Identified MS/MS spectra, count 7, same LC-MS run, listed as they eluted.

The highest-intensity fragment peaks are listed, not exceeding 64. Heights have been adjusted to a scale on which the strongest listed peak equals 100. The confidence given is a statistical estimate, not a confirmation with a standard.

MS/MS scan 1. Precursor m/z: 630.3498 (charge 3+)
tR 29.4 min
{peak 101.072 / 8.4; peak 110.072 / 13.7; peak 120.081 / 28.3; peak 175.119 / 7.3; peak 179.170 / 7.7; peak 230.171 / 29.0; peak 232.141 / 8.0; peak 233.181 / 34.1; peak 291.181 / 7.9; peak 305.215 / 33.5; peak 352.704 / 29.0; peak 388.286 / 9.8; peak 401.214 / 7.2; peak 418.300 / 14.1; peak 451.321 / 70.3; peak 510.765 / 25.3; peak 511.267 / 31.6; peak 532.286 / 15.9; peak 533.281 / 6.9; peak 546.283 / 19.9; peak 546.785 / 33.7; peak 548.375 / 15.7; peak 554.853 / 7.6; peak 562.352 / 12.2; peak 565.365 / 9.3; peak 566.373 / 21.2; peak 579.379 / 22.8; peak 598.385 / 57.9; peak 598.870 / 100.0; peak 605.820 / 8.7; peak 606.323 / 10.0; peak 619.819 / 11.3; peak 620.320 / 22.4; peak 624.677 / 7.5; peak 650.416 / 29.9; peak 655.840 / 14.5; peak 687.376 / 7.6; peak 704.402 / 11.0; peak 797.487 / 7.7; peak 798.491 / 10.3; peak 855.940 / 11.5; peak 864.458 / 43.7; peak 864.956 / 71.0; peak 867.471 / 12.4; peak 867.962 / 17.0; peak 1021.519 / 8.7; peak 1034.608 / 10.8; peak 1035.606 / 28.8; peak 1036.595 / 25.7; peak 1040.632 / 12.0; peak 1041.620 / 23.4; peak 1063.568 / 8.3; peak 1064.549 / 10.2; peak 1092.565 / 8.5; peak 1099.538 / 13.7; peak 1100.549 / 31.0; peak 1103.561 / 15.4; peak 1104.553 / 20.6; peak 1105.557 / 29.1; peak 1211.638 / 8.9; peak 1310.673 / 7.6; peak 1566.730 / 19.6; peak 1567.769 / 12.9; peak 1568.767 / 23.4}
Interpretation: [+304.2071]-RQDMAN[+0.9840]AFAQK[+304.2071], 0.85
Formula: C69[13C]14H135N19[15N]4O24S
Protein's organism: Homo sapiens
Labelled peaks: 451.321: y1+ | 546.785: b7++ | 305.215: intact tag | 511.267: b6++ | 650.416: y3+ | 352.704: b3++ | 120.081: F immonium | 579.379: y2+ | 620.320: b8++ | 655.840: b9++ | 562.352: y2-NH3+ | 704.402: b3+ | 1021.519: b6+ | 1092.565: b7+ | 101.072: Q immonium | 797.487: y4+ | 687.376: b3-NH3+ | 1310.673: b9+ | 624.677: parent-NH3+++

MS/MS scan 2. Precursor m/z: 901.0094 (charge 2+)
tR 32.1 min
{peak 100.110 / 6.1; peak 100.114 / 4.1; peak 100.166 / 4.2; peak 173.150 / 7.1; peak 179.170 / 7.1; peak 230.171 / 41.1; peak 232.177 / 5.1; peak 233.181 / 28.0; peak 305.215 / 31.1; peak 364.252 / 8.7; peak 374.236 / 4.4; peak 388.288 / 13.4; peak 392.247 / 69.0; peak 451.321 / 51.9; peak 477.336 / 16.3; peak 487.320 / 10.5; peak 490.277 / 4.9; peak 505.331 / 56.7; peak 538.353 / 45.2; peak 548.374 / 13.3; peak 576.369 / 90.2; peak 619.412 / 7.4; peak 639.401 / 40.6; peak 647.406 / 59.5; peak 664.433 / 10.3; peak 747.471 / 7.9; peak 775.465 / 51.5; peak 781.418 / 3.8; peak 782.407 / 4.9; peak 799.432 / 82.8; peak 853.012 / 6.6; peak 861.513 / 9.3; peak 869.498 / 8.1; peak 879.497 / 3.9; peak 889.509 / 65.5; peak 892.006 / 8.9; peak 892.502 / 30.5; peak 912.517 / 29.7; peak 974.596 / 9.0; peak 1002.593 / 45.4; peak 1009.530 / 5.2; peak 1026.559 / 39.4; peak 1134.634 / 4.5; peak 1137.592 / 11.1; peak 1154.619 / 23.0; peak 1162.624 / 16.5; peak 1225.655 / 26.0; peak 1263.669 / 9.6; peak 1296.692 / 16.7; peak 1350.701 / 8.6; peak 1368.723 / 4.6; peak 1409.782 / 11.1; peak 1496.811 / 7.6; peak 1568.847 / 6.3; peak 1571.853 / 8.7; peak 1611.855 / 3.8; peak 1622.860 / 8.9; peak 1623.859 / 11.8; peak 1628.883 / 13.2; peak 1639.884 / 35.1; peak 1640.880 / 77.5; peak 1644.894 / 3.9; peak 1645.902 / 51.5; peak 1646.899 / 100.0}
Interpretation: [+304.2071]-SLAAQNIC[+57.0215]TSK[+304.2071], 0.99
Formula: C64[13C]14H135N17[15N]4O24S
Protein's organism: Homo sapiens
Cleavage: one end was not made by the enzyme
Labelled peaks: 576.369: b3+ | 799.432: y4+ | 392.247: b1+ | 889.509: b6+ | 647.406: b4+ | 505.331: b2+ | 451.321: y1+ | 775.465: b5+ | 1002.593: b7+ | 538.353: y2+ | 639.401: y3+ | 1026.559: y6+ | 305.215: intact tag | 892.502: parent-NH3++ | 912.517: y5+ | 1225.655: y8+ | 1154.619: y7+ | 1296.692: y9+ | 1162.624: b8+ | 477.336: a2+ | 548.374: a3+ | 1137.592: y7-NH3+ | 1409.782: y10+ | 487.320: b2-H2O+ | 1263.669: b9+ | 861.513: a6+ | 974.596: a7+ | 892.006: parent-H2O++ | 364.252: a1+ | 1350.701: b10+ | 747.471: a5+ | 619.412: a4+ | 1009.530: y6-NH3+ | 782.407: y4-NH3+ | 1134.634: a8+ | 781.418: y4-H2O+

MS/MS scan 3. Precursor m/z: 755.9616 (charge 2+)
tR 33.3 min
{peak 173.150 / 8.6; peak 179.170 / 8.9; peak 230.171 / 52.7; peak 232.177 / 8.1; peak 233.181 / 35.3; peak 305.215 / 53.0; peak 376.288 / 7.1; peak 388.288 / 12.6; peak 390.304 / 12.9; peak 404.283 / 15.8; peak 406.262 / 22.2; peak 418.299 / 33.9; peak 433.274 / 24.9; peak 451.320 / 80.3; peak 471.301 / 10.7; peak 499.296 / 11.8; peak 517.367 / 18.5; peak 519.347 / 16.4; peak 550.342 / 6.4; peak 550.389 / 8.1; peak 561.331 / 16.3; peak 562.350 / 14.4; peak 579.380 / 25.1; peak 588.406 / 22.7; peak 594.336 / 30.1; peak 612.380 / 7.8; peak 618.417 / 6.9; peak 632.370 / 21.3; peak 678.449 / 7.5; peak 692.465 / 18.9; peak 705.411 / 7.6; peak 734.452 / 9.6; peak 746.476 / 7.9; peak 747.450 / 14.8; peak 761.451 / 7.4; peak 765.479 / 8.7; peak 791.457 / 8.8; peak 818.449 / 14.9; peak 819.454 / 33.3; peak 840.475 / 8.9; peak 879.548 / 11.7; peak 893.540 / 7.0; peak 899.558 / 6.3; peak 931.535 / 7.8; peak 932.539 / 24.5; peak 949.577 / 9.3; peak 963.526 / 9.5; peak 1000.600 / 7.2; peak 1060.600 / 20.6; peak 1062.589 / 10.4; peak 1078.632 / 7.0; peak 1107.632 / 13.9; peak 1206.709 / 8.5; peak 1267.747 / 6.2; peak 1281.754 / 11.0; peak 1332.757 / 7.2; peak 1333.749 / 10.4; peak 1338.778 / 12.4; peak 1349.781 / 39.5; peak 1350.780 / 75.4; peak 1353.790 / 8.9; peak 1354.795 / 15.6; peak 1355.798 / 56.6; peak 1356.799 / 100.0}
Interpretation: [+304.2071]-VSAE[+14.0157]NLQK[+304.2071], 0.90
Formula: C54[13C]14H117N13[15N]4O20
Protein's organism: Homo sapiens
Labelled peaks: 451.320: y1+ | 305.215: intact tag | 819.454: b5+ | 579.380: y2+ | 932.539: b6+ | 1060.600: b7+ | 692.465: y3+ | 404.283: b1+ | 747.450: parent-NH3++ | 562.350: b3+ | 1107.632: y7+ | 791.457: a5+ | 705.411: b4+ | 376.288: a1+

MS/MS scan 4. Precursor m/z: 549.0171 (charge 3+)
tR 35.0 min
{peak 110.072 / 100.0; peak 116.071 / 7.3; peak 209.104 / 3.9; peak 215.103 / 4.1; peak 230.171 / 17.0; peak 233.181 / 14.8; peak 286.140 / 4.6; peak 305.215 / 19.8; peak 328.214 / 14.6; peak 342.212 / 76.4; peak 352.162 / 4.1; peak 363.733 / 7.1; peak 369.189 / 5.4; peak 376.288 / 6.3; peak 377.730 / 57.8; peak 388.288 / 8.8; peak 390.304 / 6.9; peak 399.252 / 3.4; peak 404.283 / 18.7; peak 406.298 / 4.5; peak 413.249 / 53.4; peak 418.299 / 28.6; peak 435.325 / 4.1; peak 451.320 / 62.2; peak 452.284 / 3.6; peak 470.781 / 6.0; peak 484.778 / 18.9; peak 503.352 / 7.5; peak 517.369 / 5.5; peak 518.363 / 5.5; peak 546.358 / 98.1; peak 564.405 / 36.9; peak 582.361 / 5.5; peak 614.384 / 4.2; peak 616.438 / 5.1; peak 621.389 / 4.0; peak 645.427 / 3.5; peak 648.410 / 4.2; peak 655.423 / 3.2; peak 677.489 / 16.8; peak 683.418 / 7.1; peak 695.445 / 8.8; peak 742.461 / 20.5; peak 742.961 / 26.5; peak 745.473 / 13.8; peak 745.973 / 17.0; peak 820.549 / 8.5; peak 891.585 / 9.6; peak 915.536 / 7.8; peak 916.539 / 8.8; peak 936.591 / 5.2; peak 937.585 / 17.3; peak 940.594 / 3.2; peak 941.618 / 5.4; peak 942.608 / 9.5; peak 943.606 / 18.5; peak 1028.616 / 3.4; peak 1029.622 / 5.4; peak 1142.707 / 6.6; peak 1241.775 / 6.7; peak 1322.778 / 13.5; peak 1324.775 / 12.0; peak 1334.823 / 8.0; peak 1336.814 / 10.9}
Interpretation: [+304.2071]-LQHAAE[+14.0157]LIK[+304.2071], 0.90
Formula: C63[13C]14H131N15[15N]4O19
Protein's organism: Homo sapiens
Labelled peaks: 110.072: H immonium | 546.358: b2+ | 342.212: b3++ | 451.320: y1+ | 377.730: b4++ | 413.249: b5++ | 564.405: y2+ | 418.299: b1+ | 305.215: intact tag | 484.778: b6++ | 677.489: y3+ | 891.585: y5+ | 820.549: y4+ | 683.418: b3+ | 390.304: a1+ | 518.363: a2+ | 286.140: int AAE[+14.0157] | 215.103: int AE[+14.0157] | 209.104: int HA | 655.423: a3+

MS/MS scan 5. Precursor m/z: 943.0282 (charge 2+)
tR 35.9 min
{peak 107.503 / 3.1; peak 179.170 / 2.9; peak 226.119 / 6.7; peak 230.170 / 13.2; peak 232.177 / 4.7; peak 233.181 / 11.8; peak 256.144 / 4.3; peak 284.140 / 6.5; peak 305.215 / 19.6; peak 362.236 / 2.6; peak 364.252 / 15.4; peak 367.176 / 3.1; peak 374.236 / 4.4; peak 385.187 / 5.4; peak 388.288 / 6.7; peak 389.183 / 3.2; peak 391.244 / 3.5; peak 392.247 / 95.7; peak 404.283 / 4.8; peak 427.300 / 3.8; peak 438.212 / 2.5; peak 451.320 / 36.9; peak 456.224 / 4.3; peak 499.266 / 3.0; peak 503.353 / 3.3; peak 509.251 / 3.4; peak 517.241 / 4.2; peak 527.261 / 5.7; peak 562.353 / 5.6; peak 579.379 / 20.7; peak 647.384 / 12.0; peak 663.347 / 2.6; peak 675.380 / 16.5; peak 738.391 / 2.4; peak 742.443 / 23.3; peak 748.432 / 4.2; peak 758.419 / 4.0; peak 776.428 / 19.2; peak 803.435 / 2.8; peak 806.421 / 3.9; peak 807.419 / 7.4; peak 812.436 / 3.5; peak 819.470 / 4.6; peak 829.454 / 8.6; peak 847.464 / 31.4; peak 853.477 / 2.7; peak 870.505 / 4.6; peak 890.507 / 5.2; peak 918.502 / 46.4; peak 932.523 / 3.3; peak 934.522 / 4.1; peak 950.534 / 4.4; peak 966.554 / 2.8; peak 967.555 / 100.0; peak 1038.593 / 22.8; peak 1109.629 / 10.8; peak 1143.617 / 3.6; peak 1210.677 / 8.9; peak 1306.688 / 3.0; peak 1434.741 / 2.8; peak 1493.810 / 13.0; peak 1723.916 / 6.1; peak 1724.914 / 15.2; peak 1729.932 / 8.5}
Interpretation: [+304.2071]-SPWTAAPQYQK[+304.2071], 0.99
Formula: C75[13C]14H135N17[15N]4O23
Protein's organism: Homo sapiens
Cleavage: one end was not made by the enzyme
Labelled peaks: 967.555: y5+ | 392.247: b1+ | 918.502: b6+ | 451.320: y1+ | 847.464: b5+ | 742.443: y3+ | 1038.593: y6+ | 579.379: y2+ | 305.215: intact tag | 776.428: b4+ | 675.380: b3+ | 364.252: a1+ | 1493.810: y10+ | 647.384: a3+ | 1109.629: y7+ | 1210.677: y8+ | 829.454: b5-H2O+ | 226.119: int PQ | 284.140: int PW | 527.261: int PWTAA | 562.353: y2-NH3+ | 385.187: int PWT | 890.507: a6+ | 819.470: a5+ | 870.505: y4+ | 950.534: y5-NH3+ | 256.144: int PW-CO | 456.224: int PWTA | 748.432: a4+ | 517.241: int PQYQ | 934.522: parent-NH3++ | 758.419: b4-H2O+ | 1143.617: b8+ | 389.183: int PQY | 367.176: int PWT-H2O | 1306.688: b9+ | 1434.741: b10+ | 853.477: y4-NH3+

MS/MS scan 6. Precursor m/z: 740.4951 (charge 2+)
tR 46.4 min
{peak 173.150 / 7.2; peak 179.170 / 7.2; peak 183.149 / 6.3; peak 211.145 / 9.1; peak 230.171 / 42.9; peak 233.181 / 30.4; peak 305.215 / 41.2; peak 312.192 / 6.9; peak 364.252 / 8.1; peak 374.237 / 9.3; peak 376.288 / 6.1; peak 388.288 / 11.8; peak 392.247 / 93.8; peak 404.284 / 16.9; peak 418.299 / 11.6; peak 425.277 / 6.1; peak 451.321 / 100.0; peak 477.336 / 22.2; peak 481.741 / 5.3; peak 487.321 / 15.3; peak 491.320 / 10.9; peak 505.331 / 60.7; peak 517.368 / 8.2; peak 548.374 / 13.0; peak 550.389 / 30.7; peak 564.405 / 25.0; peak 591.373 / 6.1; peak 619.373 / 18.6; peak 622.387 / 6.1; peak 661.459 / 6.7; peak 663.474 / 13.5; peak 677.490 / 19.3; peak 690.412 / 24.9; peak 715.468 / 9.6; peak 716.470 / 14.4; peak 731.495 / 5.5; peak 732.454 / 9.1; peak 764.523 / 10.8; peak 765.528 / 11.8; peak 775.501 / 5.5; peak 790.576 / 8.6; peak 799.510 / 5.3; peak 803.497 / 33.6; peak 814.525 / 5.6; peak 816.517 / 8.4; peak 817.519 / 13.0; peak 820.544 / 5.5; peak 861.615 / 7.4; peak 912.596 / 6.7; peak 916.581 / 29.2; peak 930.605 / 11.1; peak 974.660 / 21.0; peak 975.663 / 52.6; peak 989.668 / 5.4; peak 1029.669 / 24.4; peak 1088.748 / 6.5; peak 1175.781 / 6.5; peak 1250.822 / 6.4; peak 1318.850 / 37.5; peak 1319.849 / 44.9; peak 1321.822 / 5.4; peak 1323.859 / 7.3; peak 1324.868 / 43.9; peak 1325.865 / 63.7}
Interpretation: [+304.2071]-SVQALLLK[+304.2071], 0.99
Formula: C56[13C]14H124N12[15N]4O17
Protein's organism: Homo sapiens
Cleavage: one end was not made by the enzyme
Labelled peaks: 451.321: y1+ | 392.247: b1+ | 305.215: intact tag | 803.497: b5+ | 916.581: b6+ | 564.405: y2+ | 690.412: b4+ | 1029.669: b7+ | 677.490: y3+ | 619.373: b3+ | 491.320: b2+ | 790.576: y4+ | 364.252: a1+ | 861.615: y5+ | 1088.748: y7+ | 591.373: a3+ | 731.495: parent-H2O++ | 775.501: a5+ | 989.668: y6+

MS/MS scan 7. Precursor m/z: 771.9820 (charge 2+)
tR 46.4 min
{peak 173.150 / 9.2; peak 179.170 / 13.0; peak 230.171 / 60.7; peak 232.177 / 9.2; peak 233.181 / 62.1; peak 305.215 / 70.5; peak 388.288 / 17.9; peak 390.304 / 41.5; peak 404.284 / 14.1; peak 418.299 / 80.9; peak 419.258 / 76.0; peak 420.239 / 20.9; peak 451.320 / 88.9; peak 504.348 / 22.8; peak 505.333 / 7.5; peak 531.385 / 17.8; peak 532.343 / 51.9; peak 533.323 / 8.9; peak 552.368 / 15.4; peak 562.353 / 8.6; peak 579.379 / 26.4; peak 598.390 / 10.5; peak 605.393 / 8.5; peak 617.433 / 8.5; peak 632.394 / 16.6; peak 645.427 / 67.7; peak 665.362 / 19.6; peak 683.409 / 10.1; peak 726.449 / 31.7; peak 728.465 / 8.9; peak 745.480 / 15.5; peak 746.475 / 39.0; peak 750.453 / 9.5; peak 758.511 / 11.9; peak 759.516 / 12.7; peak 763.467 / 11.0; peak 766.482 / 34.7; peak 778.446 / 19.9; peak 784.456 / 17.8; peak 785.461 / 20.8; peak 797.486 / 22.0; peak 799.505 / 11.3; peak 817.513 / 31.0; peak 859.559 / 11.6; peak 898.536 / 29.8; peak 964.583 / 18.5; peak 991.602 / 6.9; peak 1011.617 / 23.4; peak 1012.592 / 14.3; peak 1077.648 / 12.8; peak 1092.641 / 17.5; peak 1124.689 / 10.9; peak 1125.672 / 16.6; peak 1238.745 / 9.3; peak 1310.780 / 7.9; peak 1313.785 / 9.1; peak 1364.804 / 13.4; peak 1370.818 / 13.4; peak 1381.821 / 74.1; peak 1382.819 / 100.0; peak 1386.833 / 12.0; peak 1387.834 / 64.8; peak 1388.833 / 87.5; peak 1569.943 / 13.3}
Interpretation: [+304.2071]-NILTAFQK[+304.2071], 0.99
Formula: C59[13C]14H121N13[15N]4O18
Protein's organism: Homo sapiens
Cleavage: one end was not made by the enzyme
Labelled peaks: 451.320: y1+ | 419.258: b1+ | 305.215: intact tag | 645.427: b3+ | 532.343: b2+ | 746.475: b4+ | 726.449: y3+ | 817.513: b5+ | 898.536: y5+ | 579.379: y2+ | 1011.617: y6+ | 504.348: a2+ | 797.486: y4+ | 964.583: b6+ | 1092.641: b7+ | 799.505: b5-H2O+ | 763.467: parent-NH3++ | 728.465: b4-H2O+ | 562.353: y2-NH3+ | 617.433: a3+

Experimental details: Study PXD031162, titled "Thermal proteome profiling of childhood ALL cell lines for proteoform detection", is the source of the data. Sample organism: Homo sapiens. Sample details: material: cells; health: childhood B cell precursor acute lymphoblastic leukemia; extract: soluble protein after heat treatment; fraction: 56. The protease used was trypsin. Fragment spectra were generated by HCD and measured on Q Exactive HF.